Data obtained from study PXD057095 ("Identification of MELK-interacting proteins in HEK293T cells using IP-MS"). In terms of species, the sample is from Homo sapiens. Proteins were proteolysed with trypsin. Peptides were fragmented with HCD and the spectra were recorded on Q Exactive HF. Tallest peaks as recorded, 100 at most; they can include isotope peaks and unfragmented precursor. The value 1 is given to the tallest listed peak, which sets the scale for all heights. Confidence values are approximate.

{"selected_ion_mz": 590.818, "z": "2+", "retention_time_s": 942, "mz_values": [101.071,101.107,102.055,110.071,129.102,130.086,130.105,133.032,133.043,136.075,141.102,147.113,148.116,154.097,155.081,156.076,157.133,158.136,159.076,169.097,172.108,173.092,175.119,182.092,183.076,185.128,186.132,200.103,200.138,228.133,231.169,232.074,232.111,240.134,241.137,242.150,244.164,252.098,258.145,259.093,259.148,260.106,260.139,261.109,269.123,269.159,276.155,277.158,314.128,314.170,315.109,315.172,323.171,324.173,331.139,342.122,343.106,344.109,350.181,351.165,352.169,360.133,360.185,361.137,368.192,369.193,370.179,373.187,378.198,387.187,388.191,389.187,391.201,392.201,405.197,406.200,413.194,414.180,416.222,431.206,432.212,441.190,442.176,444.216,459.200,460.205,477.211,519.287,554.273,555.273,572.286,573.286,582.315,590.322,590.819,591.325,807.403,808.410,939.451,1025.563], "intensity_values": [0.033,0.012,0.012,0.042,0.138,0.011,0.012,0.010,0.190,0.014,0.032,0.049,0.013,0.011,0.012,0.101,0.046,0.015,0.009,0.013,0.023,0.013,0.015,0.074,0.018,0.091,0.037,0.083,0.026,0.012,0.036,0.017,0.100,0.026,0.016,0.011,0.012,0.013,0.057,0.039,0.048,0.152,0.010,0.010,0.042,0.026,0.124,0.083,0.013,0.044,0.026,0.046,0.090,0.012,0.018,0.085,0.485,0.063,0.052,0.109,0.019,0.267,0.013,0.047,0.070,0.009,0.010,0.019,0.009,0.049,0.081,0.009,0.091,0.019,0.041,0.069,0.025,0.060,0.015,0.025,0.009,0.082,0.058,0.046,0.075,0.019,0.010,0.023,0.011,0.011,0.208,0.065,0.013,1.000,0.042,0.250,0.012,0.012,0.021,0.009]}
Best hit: KLDAQVQELH
Match confidence: 50%
Alternative assignments: none
Neutral mass: 1179.621 Da
Fragment ions:
101.071,imm Q
101.107,a1
102.055,imm E
110.071,imm H
156.076,y1
269.159,y2
368.192,y6-H2O²⁺
582.315,parent-NH3²⁺
590.819,parent²⁺
807.403,y7-NH3
808.410,y7-NH3 isotope
939.451,y8
1025.563,b9